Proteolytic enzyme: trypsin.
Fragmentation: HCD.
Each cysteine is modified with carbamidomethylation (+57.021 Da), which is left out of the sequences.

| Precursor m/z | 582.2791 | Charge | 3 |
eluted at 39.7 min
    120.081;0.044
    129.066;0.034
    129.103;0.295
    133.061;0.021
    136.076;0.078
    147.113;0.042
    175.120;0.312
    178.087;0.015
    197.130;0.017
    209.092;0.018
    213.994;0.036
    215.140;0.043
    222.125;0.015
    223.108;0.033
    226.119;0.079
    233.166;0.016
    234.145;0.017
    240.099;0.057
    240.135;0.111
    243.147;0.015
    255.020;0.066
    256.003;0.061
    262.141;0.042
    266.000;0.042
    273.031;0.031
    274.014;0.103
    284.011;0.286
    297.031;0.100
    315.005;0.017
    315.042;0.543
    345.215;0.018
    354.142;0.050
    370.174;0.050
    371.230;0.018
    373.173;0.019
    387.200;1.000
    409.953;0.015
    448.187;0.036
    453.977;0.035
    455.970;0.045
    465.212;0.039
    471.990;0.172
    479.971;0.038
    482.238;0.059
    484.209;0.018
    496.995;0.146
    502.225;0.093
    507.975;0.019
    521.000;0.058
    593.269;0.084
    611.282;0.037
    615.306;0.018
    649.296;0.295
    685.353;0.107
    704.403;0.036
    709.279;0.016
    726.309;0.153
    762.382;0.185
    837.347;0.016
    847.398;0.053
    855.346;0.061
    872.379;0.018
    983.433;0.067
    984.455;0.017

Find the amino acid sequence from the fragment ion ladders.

The 3+ precursor at m/z 582.2791 corresponds to a neutral mass of 1743.815 Da.

We read the y series from the C-terminus, starting from water plus a proton (19.018):
y1 175.120: +156.102 = R
y3 387.200: +212.080 = a gap that may be D + P (this step gives no order)
y4 502.225: +115.025 = D
y5 649.296: +147.071 = F
y6 762.382: +113.086 = L/I
From the final y ion to the full peptide (MH+): 982.44 = an unassigned stretch

Beginning at a proton (1.007), read the b ions from the N-terminus:
b? 240.099: +239.092 = an unassigned stretch
b? 354.142: +114.043 = N
b? 482.238: +128.096 = K
b? 611.282: +129.044 = E
b? 726.309: +115.027 = D
b? 855.346: +129.037 = E

Across the two ladders, b 855.346 to the complement of y 762.382: 128.10 = K

That gives [239.092 Da]NKEDEKLFD[212.080 Da]R; these steps do not settle the rest. Leu and Ile weigh the same, so both are written L.

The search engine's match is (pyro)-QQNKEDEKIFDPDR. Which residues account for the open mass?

(pyro)-QQ accounts for the 239.092 gap (calc. 239.091).
PD accounts for the 212.080 gap (calc. 212.080).
Its calculated mass is 1743.806 Da, and the precursor gives 1743.815.

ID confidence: high, 99%
What each peak is: 175.12 [y1 +R], 387.20 [y3 +PD], 502.23 [y4 +D], 649.30 [y5 +F], 762.38 [y6 +I], 240.10 [b2 +(pyro)-QQ], 354.14 [b3 +N], 482.24 [b4 +K], 611.28 [b5 +E], 726.31 [b6 +D], 855.35 [b7 +E], 370.17 [y3-NH3], 465.21 [b4-NH3], 593.27 [b5-H2O], 709.28 [b6-NH3], 837.35 [b7-H2O], 243.15 [int(NK)], 371.23 [int(EKI)], 373.17 [int(KED)], 120.08 [imm. F]